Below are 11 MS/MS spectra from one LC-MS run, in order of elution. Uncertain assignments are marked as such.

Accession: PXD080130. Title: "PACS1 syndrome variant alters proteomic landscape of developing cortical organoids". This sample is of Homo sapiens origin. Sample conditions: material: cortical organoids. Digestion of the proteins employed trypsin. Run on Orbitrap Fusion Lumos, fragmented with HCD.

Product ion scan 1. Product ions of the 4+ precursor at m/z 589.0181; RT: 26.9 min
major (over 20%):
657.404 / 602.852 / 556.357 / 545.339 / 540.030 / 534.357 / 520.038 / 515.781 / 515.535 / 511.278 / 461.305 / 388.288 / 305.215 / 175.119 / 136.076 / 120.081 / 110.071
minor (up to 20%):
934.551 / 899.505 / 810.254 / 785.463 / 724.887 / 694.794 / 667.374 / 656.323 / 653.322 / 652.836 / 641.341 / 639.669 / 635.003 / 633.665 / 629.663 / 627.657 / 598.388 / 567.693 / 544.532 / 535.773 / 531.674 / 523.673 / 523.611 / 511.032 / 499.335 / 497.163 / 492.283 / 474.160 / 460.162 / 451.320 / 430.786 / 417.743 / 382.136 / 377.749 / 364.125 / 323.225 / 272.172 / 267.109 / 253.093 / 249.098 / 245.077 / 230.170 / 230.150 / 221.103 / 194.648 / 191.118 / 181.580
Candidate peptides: none found
Precursor neutral mass: 2352.043 Da

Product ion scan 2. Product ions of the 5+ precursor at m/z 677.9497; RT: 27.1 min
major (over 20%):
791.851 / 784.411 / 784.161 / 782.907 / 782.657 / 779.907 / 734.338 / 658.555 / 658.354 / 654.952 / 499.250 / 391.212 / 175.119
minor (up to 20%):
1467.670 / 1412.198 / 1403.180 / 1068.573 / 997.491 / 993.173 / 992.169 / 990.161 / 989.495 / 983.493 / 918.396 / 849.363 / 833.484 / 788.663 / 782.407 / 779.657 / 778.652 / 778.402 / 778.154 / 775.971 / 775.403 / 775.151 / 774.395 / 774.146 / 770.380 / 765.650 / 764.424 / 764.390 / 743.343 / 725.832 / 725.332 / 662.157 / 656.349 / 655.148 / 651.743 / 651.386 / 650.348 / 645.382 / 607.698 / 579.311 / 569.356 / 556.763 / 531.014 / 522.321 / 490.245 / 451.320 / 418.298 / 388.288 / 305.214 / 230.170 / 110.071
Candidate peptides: no confident match
Precursor neutral mass: 3384.712 Da

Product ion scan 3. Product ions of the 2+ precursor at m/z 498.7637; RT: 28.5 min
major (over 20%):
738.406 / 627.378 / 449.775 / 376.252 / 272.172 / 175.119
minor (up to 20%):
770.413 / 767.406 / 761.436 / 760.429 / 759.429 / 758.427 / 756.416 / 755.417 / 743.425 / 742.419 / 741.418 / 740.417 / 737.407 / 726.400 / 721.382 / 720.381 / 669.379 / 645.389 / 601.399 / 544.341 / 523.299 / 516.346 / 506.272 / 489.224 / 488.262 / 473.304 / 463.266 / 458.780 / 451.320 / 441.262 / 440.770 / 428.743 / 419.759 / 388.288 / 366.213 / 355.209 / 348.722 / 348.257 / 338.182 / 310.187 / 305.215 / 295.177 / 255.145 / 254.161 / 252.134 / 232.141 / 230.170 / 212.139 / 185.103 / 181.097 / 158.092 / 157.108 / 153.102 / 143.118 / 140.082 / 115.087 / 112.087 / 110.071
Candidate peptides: none found
Precursor neutral mass: 995.513 Da

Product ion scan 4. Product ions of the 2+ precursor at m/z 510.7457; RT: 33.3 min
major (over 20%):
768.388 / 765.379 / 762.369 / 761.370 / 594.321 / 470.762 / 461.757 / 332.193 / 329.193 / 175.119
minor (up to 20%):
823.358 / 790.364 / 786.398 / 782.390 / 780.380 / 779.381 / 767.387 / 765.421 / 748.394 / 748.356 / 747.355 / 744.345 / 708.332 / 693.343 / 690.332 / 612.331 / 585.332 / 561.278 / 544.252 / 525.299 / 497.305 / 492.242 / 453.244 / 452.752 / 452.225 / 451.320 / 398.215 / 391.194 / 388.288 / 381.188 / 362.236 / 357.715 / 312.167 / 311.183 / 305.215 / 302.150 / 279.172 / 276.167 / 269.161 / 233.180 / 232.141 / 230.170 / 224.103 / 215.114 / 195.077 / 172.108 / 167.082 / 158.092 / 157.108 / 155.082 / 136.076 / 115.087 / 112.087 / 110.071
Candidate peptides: no peptide assigned
Precursor neutral mass: 1019.477 Da

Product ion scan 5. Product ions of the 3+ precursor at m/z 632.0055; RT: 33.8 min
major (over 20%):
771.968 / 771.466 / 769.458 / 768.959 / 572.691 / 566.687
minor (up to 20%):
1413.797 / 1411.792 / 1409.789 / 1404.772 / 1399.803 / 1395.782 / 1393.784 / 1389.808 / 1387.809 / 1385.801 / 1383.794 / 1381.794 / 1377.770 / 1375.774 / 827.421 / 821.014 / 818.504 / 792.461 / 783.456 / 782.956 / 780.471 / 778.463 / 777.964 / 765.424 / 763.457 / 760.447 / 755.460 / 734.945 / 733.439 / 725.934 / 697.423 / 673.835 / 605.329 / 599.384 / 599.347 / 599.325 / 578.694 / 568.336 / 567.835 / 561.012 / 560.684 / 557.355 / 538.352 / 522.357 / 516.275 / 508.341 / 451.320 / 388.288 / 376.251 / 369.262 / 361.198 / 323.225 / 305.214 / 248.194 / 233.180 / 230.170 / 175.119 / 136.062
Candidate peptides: unassigned
Precursor neutral mass: 1892.995 Da

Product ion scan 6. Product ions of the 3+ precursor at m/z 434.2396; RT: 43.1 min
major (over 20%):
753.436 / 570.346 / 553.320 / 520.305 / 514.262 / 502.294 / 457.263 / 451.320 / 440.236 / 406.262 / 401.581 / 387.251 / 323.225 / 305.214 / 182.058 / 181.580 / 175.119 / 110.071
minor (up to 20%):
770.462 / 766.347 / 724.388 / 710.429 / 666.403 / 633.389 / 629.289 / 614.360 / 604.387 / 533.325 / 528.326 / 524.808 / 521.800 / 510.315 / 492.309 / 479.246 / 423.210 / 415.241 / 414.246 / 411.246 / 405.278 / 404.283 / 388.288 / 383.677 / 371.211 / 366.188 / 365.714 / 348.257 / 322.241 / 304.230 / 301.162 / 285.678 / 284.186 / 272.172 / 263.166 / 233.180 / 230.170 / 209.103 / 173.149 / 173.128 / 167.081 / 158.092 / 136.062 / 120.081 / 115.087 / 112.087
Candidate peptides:
* (+304.21)-TGGGGGGGHLAR (0.60)
Precursor neutral mass: 1299.697 Da
Peaks accounted for: {"y1+": 175.119, "whole tag": 305.214, "b1+": 406.262, "b3+": 520.305, "H immonium": 110.071, "y5+": 553.320, "b3-H2O+": 502.294, "R-NH3 immonium": 112.087, "y1-NH3+": 158.092, "a3+": 492.309, "y8+": 724.388}

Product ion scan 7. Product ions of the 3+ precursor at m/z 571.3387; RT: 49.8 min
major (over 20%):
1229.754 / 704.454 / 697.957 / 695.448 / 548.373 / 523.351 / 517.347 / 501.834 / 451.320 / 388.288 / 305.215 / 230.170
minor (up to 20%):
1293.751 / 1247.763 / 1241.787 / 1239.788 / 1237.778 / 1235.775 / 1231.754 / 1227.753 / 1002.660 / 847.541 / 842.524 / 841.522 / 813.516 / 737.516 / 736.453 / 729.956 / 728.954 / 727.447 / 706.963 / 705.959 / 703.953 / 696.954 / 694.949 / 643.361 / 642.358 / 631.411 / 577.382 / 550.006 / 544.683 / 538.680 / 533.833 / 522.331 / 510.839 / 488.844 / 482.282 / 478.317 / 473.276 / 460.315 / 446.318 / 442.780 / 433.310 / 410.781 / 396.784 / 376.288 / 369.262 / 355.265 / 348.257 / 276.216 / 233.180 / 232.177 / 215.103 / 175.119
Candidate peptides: unknown
Precursor neutral mass: 1710.994 Da

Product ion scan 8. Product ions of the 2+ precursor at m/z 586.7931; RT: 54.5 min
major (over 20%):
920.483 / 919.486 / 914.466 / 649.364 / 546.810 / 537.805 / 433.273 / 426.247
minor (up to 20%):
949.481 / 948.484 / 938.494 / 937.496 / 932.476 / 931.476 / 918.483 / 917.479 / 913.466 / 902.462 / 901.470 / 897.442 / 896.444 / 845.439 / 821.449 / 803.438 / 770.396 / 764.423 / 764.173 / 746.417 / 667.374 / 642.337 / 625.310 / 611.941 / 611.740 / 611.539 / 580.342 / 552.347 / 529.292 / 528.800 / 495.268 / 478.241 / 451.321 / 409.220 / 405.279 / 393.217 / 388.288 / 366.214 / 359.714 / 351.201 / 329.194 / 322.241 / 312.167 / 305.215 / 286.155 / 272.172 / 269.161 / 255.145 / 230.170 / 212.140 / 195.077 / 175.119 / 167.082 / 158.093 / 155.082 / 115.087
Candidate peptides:
* (+304.21)-QFS(+79.97)PGPR (0.95)
Chemical formula: C43[13C]7H79N12[15N]2O16P
Monoisotopic mass: 1171.5712 Da
Share of listed intensity explained: 46%
Cleavages seen: 6 of 6
Protein match: Neurobeachin (NBEA, Q8NFP9)
Precursor neutral mass: 1171.572 Da
Peaks accounted for: {"y4+": 426.247, "precursor-H3PO4++": 537.805, "b3-H3PO4+": 649.364, "b1+": 433.273, "y4-NH3+": 409.220, "y2-NH3+": 255.145, "y2+": 272.172, "y1+": 175.119, "b5-H3PO4+": 803.438, "whole tag": 305.215, "b2+": 580.342, "y6-H3PO4+": 642.337, "a1+": 405.279, "y3-NH3+": 312.167, "a2+": 552.347, "y5-H3PO4+": 495.268, "y3+": 329.194, "b4-H3PO4+": 746.417, "y1-NH3+": 158.093, "internal PG": 155.082}

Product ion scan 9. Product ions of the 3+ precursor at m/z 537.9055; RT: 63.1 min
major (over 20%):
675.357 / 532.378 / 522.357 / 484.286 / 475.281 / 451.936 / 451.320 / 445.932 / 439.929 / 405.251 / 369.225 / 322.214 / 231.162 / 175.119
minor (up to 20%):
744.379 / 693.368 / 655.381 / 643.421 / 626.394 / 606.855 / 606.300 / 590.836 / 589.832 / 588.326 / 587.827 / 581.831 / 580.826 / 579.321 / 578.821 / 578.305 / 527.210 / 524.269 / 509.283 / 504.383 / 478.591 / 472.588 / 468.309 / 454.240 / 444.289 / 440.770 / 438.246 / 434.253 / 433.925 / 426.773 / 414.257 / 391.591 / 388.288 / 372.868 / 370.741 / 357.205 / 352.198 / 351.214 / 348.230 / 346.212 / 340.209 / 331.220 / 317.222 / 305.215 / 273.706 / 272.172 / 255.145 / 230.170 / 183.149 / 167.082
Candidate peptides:
* (+42.01)-S(+79.97)FLS(+79.97)RQQPPPPR (0.30)
Precursor neutral mass: 1610.695 Da
Peaks accounted for: {"y3+": 369.225, "y1+": 175.119, "y10-H3PO4++": 579.321, "y3-H2O+": 351.214, "y2+": 272.172, "y3-NH3+": 352.198, "y2-NH3+": 255.145}

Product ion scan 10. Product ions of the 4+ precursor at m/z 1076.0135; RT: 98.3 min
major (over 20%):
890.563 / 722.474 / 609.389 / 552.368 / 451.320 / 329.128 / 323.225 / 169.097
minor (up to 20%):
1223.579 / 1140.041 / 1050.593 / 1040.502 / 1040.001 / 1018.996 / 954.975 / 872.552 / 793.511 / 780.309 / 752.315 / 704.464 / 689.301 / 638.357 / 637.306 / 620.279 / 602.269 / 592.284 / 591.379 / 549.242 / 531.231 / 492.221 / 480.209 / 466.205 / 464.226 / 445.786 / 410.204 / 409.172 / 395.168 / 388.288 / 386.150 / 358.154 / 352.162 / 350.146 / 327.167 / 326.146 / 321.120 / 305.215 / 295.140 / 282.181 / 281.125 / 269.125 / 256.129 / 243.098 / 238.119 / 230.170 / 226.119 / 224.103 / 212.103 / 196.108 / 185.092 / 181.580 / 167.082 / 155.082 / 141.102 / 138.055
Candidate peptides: no reliable match
Precursor neutral mass: 4300.025 Da

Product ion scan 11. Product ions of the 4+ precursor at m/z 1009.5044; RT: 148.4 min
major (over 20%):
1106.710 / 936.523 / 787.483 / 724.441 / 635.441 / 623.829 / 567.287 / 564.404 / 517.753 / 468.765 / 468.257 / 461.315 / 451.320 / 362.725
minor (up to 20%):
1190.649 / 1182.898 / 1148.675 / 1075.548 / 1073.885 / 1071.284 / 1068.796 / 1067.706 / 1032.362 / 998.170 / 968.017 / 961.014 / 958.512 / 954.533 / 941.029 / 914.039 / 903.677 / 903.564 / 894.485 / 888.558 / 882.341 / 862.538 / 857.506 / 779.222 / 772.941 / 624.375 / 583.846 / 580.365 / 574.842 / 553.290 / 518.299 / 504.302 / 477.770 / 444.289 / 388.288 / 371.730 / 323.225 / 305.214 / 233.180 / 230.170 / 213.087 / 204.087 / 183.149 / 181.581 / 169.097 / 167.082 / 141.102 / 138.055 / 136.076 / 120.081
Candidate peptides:
* (+304.21)-TLADDLQTSSTEEEVPC(+57.02)C(+57.02)GYLNVLVNQGWK(+304.21) (0.60)
* (+304.21)-C(+57.02)MYPGGQGDYAGFPGC(+57.02)GLLRLHSTYRHDLK(+304.21) (0.15)
Precursor neutral mass: 4033.988 Da
Peaks accounted for, assuming the first: {"y1+": 451.320, "y5+": 936.523, "y5++": 468.765, "whole tag": 305.214, "y8++": 624.375, "Y immonium": 136.076, "y7++": 574.842, "y7+": 1148.675, "y6++": 518.299}